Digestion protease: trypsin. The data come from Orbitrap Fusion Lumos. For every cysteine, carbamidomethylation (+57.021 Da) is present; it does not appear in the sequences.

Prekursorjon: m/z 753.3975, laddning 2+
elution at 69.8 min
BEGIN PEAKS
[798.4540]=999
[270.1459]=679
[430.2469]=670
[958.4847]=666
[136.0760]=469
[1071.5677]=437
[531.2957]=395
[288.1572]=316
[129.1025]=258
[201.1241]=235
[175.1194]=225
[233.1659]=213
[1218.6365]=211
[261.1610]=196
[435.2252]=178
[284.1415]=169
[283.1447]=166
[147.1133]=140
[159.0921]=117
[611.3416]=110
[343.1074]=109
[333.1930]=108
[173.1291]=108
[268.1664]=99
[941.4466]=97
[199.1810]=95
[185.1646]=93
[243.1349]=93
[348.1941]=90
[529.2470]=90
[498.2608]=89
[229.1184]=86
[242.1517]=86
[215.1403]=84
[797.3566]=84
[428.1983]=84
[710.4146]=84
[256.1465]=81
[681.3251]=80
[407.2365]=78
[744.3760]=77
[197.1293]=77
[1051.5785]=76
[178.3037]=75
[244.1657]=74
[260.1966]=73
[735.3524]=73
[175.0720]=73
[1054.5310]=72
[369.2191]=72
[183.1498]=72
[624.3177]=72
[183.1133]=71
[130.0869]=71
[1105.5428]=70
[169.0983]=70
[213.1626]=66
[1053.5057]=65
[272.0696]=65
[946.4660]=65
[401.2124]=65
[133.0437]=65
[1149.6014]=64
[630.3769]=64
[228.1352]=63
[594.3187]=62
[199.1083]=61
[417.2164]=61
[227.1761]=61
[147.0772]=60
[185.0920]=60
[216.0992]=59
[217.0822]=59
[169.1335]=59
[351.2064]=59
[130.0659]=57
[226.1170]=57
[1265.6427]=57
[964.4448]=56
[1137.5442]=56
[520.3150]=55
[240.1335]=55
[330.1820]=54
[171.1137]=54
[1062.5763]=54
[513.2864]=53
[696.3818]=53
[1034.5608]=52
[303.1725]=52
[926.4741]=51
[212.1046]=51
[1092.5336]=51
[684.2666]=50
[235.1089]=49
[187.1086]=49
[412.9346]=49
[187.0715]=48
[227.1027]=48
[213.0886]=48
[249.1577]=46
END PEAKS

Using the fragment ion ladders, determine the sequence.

For the precursor at m/z 753.3975 in charge state 2+, the neutral mass is 1504.780 Da.

From a start of water plus a proton (19.018), the y ions read from the C-terminal end:
y1 147.1133: +128.0955 = K
y2 333.1930: +186.0797 = W
y3 430.2469: +97.0539 = P
y4 531.2957: +101.0488 = T
y? 798.4540: +267.1583 = residues left unassigned
y? 958.4847: +160.0307 = C(+57.02)
y? 1071.5677: +113.0830 = L/I
y? 1218.6365: +147.0688 = F
MH+ minus the last y ion: 287.15 = a gap that could be M + R

b ladder, read from the N-terminal end, beginning with a proton (1.007):
b2 175.0720: +174.0647 = perhaps S + S
b3 288.1572: +113.0852 = L/I
b4 435.2252: +147.0680 = F

Partial sequence: [gap 174.0647]LFLC[gap 267.1583]TPWK. Any L could be I.

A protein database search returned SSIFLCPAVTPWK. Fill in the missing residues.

174.0647: SS, 174.064 by calculation
267.1583: PAV, 267.158 by calculation
Calculated mass 1504.775 Da; observed 1504.780 Da.

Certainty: 0.99
Identified fragments: y1 (147.1133) | y2 (333.1930) | y3 (430.2469) | y4 (531.2957) | y6++ (351.2064) | y7 (798.4540) | y8 (958.4847) | y9 (1071.5677) | y10 (1218.6365) | b2 (175.0720) | b3 (288.1572) | b4 (435.2252) | y1-H2O (129.1025) | y1-NH3 (130.0869) | y4-H2O (513.2864) | b3-H2O (270.1459) | b4-H2O (417.2164) | a2 (147.0772) | int PA (169.0983) | int AV (171.1137) | int SI-CO (173.1291) | int SI-H2O (183.1133) | int TP (199.1083) | int SI (201.1241) | int IF-CO (233.1659) | int PW-CO (256.1465) | int IF (261.1610) | int PAV (268.1664) | int PW (284.1415) | int SIF-H2O (330.1820) | int SIF (348.1941) | int CPAV (428.1983) | Imm-C(cam) (133.0437) | Imm-W (159.0921)